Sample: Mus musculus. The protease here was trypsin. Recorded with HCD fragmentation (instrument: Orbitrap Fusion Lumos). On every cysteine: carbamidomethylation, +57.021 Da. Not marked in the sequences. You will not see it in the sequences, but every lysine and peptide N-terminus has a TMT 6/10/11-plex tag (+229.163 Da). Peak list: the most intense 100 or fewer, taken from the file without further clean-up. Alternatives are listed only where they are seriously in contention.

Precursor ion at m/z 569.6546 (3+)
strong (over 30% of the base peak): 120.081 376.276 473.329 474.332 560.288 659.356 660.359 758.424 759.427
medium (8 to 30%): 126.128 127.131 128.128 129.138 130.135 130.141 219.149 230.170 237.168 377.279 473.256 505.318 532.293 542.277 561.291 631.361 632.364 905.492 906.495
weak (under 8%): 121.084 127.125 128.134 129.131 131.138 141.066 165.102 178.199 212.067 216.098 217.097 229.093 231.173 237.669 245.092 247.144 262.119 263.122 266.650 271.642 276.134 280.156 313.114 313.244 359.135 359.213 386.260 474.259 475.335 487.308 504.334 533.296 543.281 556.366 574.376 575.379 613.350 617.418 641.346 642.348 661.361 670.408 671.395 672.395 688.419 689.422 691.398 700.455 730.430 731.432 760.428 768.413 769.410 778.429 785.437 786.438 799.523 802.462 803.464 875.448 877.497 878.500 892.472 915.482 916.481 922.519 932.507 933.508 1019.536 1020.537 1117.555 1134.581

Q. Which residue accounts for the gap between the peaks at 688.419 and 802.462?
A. It works out to 114.043, which fits asparagine (N) (residue mass 114.043).

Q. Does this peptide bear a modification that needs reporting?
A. Negative.

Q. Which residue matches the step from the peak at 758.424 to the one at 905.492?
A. gap=147.068; residue=phenylalanine (F); residue mass=147.068

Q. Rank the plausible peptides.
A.
#1 ENSVVFNNTPK (prob. 99%)

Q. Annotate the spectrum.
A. y1 376.276; y2 473.329; y2^2+ 237.168; y3 574.376; y4 688.419; y5 802.462; b1 359.213; b2 473.256; b3 560.288; b4 659.356; b5 758.424; b6 905.492; b7 1019.536; y3-18 556.366; y4-18 670.408; y4-17 671.395; y5-17 785.437; y6-17 932.507; b3-18 542.277; b4-18 641.346; a3 532.293; a4 631.361; a5 730.430; a6 877.497; int NT 216.098; int VF-28 219.149; int NN 229.093; int VF 247.144; int FN 262.119; immonium F 120.081; whole tag 230.170; tag reporter 126.128; tag reporter 127.125; tag reporter 127.131; tag reporter 128.128; tag reporter 128.134; tag reporter 129.131; tag reporter 129.138; tag reporter 130.135; tag reporter 130.141; tag reporter 131.138; immonium F isotope 121.084; whole tag isotope 231.173; y2^2+ isotope 237.669; int FN isotope 263.122; y1 isotope 377.279; b2 isotope 474.259; y2 isotope 474.332; y2 2nd isotope 475.335; a3 isotope 533.296; b3-18 isotope 543.281; b3 isotope 561.291; y3 isotope 575.379; a4 isotope 632.364; b4-18 isotope 642.348; b4 isotope 660.359; b4 2nd isotope 661.361; y4-17 isotope 672.395; y4 isotope 689.422; a5 isotope 731.432; b5 isotope 759.427; b5 2nd isotope 760.428; y5-17 isotope 786.438; y5 isotope 803.464; b6 isotope 906.495; y6-17 isotope 933.508

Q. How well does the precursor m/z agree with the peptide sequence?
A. A theoretical m/z of 569.6541 puts the error at +0.9 ppm.

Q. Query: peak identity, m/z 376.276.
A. The peak at m/z 376.276 belongs to y1, i.e. the last residue (K), charge 1+.

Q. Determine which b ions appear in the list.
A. b1, b2, b3, b4, b5, b6 and b7.